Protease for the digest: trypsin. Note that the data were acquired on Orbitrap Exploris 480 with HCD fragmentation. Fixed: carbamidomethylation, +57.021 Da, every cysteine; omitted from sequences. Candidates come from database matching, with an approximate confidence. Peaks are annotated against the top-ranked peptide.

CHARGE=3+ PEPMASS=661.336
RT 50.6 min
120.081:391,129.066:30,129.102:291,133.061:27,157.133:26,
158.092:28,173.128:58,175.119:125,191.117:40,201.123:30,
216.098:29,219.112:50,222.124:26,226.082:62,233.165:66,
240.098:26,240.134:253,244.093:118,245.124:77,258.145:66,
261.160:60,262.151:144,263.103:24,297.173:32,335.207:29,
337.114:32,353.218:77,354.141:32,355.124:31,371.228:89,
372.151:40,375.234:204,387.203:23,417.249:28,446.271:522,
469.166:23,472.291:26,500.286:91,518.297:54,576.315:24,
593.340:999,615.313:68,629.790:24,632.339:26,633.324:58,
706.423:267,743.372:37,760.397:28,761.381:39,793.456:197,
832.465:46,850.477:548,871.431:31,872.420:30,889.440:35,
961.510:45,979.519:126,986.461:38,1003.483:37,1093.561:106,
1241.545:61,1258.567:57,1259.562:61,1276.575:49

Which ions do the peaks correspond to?
175.119 y1
262.151 y2
375.234 y3
446.271 y4
593.340 y5
297.173 y5 2+
706.423 y6
793.456 y7
850.477 y8
979.519 y9
1093.561 y10
258.145 b2
371.228 b3
518.297 b4
633.324 b5
761.381 b6
889.440 b7
1003.483 b8
1276.575 b11
158.092 y1-NH3
245.124 y2-NH3
576.315 y5-NH3
832.465 y8-H2O
961.510 y9-H2O
240.134 b2-H2O
353.218 b3-H2O
500.286 b4-H2O
615.313 b5-H2O
743.372 b6-H2O
871.431 b7-H2O
872.420 b7-NH3
986.461 b8-NH3
1258.567 b11-H2O
1259.562 b11-NH3
629.790 b11-H2O 2+
173.128 internal SI-CO
191.117 internal FA-CO
201.123 internal SI
216.098 internal DQ-CO
219.112 internal FA
233.165 internal LF-CO
244.093 internal DQ
261.160 internal LF
263.103 internal FD
372.151 internal DQQ
120.081 imm F

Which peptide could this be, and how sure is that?
EKLFDQQNEGSIFAISR
Conf.: 0.99

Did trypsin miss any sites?
The peptide has 1, after K2.

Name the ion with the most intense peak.
m/z 593.340 is labelled y5, which refers to the last 5 residues (FAISR), charge 1+.